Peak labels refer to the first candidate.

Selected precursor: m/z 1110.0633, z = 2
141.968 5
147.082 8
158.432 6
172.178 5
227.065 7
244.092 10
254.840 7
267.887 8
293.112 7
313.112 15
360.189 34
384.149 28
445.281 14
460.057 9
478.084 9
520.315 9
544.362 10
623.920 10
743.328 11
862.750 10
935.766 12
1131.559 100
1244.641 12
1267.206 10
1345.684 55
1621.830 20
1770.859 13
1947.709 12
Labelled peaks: 1131.559 (y12); 1244.641 (y13 +I); 1345.684 (y14 +T); 1621.830 (y16 +YI); 244.092 (b2 +DQ); 227.065 (b2-NH3); 313.112 (b3-H2O); 384.149 (b4-H2O); 743.328 (b7-H2O); 360.189 (int PVY)
Assignment: DQSAPVYITIGDGGNIEGLATK
Assignment confidence: 60%
Observed mass: 2218.112 Da

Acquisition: Species: Arabidopsis thaliana. Recorded for this sample: strain: Col-0; extract: anti-YFP co-immunoprecipitate. Proteins were proteolysed with trypsin. These spectra were measured on Q Exactive. The peak lists were processed by MaxQuant, which moves fragments of known charge to their 1+ m/z.